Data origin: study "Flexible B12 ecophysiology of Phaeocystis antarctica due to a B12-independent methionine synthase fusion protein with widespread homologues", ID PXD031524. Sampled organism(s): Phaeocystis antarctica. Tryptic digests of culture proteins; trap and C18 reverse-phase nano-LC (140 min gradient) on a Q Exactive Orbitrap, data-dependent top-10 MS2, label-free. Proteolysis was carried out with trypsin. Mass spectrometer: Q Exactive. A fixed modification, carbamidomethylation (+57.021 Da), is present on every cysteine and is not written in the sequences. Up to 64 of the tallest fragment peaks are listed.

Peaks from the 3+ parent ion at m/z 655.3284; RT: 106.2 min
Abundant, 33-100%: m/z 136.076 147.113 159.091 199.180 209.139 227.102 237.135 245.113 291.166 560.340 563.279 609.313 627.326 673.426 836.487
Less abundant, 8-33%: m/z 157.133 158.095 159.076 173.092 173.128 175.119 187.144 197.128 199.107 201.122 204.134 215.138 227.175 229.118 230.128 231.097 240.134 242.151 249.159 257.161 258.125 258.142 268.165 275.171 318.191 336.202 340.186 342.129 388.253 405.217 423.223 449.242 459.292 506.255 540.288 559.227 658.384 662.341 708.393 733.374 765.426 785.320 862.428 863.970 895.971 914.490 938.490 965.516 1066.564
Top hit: WAWDPELTEYITAIQK, probability 0.90
PTMs: none
Backbone bonds with an ion: 12 of 15
From protein: fructose-bisphosphatase (PANT1444_LOCUS13272, A0A7S0EVS8)
Protein's organism: Phaeocystis antarctica
Order not fixed by the main ion series: W1-A2, W3-D4, P5-E6
Assigned peaks: 147.11 -> y1; 275.17 -> y2; 388.25 -> y3; 459.29 -> y4; 560.34 -> y5; 673.43 -> y6; 836.49 -> y7; 965.52 -> y8; 1066.56 -> y9; 258.13 -> b2; 559.23 -> b4; 785.32 -> b6; 257.16 -> y2-H2O; 258.14 -> y2-NH3; 230.13 -> a2; 340.19 -> internal PEL; 342.13 -> internal DPE; 449.24 -> internal YITA; 136.08 -> Imm-Y; 159.09 -> Imm-W